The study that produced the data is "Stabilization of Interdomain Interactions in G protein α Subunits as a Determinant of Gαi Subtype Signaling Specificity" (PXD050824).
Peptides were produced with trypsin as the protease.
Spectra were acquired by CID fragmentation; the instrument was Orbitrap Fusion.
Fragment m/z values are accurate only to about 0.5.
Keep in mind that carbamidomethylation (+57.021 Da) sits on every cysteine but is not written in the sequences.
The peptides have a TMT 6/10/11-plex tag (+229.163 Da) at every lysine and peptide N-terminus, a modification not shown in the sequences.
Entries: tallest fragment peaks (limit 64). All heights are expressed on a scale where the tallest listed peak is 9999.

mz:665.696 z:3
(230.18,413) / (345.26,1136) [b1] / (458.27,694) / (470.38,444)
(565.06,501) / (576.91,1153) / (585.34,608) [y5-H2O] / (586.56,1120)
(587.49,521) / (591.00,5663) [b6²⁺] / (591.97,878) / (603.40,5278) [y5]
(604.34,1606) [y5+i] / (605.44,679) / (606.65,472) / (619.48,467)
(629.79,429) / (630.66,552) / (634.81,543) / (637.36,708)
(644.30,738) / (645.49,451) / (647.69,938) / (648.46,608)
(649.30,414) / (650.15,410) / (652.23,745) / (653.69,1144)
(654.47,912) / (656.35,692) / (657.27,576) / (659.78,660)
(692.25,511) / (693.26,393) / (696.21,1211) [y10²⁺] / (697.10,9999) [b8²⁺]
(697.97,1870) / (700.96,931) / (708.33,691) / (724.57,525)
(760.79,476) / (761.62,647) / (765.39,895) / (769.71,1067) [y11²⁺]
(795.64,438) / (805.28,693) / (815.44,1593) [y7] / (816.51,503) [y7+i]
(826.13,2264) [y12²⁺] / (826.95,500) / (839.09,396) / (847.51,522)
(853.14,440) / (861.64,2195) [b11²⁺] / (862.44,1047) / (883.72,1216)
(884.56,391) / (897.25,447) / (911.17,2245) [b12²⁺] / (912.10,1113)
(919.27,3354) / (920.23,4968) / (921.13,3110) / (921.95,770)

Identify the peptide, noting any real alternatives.
DLFSMKPDQSNVR [99%]